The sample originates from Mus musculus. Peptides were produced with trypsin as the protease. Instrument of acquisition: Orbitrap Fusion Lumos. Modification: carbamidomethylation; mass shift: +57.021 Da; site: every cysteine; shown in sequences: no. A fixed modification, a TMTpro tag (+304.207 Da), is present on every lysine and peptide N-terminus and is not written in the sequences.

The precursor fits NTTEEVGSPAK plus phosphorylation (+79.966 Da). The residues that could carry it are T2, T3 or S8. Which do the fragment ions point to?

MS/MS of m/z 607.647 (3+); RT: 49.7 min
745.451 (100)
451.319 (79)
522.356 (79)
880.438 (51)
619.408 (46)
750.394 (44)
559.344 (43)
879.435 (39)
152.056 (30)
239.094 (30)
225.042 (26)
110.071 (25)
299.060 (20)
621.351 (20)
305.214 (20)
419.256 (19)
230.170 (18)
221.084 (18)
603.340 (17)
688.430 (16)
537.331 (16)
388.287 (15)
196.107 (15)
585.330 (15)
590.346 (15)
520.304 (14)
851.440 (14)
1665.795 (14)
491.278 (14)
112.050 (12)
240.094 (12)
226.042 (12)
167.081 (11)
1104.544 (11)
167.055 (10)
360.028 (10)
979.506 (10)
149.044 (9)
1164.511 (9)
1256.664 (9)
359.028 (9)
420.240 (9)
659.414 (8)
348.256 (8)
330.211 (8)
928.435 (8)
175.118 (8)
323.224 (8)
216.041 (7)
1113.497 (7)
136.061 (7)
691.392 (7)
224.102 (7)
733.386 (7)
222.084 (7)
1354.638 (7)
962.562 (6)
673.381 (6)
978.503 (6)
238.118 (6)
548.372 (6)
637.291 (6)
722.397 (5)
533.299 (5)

S8 bears the modification, and the peptide is NTTEEVGS(ph)PAK. Evidence: b3 at 621.351, b4 at 750.394 and b5 at 879.435. Fits S8. Does not fit T3. Evidence: b3 at 621.351, b4 at 750.394 and b5 at 879.435. Fits S8. Does not fit T2.

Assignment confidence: 99%
Peak assignments: [(305.214, "cleaved tag"), (419.256, "b1"), (451.319, "y1"), (520.304, "b2"), (522.356, "y2"), (603.340, "b3-H2O"), (619.408, "y3"), (621.351, "b3"), (688.430, "y4-H3PO4"), (722.397, "a4"), (745.451, "y5-H3PO4"), (750.394, "b4"), (851.440, "a5"), (879.435, "b5"), (978.503, "b6"), (1104.544, "b8-H3PO4")]